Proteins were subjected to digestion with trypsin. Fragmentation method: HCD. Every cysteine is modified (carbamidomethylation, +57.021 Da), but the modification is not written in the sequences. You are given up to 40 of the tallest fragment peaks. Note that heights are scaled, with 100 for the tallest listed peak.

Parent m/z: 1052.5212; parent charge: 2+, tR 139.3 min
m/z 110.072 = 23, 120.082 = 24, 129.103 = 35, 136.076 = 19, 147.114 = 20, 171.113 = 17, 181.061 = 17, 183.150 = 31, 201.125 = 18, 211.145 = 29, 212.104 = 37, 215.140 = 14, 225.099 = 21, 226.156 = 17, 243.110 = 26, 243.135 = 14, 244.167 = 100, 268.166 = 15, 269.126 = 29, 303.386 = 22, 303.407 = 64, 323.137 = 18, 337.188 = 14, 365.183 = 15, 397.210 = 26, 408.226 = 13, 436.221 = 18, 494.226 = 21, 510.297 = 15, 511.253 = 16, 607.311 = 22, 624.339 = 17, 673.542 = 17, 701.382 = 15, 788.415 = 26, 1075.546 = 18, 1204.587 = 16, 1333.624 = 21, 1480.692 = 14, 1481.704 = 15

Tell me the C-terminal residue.
Lysine, written K.

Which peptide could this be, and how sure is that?
  NPGLELFEETWSGTLADPK (prob. 0.99)

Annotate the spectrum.
244.167: y2 | 212.104: b2 | 129.103: y1-H2O | 269.126: b3 | 397.210: int(PGLE) | 788.415: y8 | 120.082: immonium F | 607.311: b6-NH3 | 1333.624: y12 | 494.226: b5-NH3 | 147.114: y1 | 1075.546: y10 | 171.113: int(GL) | 624.339: b6 | 226.156: y2-H2O | 511.253: b5 | 1204.587: y11 | 365.183: b4-NH3 | 510.297: int(PGLEL) | 701.382: y7 | 268.166: int(PGL) | 1481.704: y13 13C | 1480.692: y13 | 215.140: int(TL) | 243.135: int(LE)

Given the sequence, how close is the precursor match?
By calculation the m/z is 1052.5153, which means an error of +5.6 ppm.

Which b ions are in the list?
b2, b3, b5 and b6.

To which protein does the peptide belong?
Probable phenylalanine--tRNA ligase, mitochondrial (PheRS-m, O16129), residues 194 to 212.

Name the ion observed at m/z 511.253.
You are looking at b5 at m/z 511.253, which corresponds to the first 5 residues (NPGLE), charge 1+.